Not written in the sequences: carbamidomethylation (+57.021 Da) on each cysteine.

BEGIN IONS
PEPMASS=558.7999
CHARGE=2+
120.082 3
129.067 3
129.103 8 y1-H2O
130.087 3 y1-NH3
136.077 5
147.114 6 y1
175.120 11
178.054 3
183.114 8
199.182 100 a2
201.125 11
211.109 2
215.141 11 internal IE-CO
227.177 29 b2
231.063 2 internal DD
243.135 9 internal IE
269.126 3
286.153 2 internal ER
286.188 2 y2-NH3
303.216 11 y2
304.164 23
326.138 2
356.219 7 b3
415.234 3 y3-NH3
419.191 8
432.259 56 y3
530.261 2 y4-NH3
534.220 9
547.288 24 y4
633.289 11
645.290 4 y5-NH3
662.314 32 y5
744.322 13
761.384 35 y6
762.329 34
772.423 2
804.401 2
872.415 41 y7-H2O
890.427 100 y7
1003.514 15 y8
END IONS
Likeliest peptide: LIEVDDERK
How sure: 0.99
Could also be: none
PTMs: none
Monoisotopic mass: 1115.5823 Da
Precursor mass error: +2.7 ppm
Bonds covered: 8 of 8
From protein: Small ribosomal subunit protein eS6 (RPS6, P62753)
Organism: Homo sapiens
Neutral mass: 1115.585 Da
Order not fixed by the main ion series: none

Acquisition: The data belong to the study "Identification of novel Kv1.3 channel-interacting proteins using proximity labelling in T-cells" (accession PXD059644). Sample: Homo sapiens. Sample details: strain: Jurkat clone E6-1; material: cells; medium: RPMI-1640 with 10% FBS. Protein cleavage by trypsin. Source instrument: Q Exactive. Processing: isotope clusters collapsed and converted to charge 1; other peaks left as measured.